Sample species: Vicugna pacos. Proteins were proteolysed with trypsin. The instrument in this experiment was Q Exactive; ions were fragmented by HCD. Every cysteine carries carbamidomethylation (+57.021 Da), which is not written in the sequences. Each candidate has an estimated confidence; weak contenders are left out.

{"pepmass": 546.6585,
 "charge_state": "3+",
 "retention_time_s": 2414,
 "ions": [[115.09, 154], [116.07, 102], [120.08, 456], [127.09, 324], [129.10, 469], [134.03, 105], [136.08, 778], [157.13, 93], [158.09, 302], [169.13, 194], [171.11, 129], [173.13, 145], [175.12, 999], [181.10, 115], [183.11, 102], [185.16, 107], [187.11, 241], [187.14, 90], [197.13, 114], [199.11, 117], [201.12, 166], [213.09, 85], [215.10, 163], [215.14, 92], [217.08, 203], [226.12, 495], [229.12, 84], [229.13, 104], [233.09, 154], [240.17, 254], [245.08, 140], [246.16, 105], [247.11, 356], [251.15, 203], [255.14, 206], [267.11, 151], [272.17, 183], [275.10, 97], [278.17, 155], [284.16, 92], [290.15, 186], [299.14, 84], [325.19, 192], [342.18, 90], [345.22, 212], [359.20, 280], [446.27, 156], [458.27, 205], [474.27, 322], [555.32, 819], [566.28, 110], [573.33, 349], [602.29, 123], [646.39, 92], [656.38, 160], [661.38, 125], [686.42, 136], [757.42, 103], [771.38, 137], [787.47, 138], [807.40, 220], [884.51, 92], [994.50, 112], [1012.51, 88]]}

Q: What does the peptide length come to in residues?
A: Residues: 15.

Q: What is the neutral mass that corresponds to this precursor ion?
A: Using (m/z − 1.00728) × 3, the mass is 1636.954 Da.

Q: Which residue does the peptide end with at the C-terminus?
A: It is arginine (R).

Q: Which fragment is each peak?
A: 175.12: y1; 555.32: y5-H2O; 573.33: y5; 474.27: y4; 158.09: y1-NH3; 345.22: y3; 325.19: int. PQV; 278.17: y5-H2O++; 787.47: y7; 686.42: y6; 246.16: y2; 229.13: y2-NH3; 884.51: y8

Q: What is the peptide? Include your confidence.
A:
1. KLPQVSTPTLVEVAR (confidence 99%)

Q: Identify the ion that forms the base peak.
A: m/z 175.12 is assigned as y1, that is, the last residue (R), charge 1+.

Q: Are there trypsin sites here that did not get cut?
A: The sequence shows 1: after K1.

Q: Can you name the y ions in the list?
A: y1, y2, y3, y4, y5, y6, y7 and y8.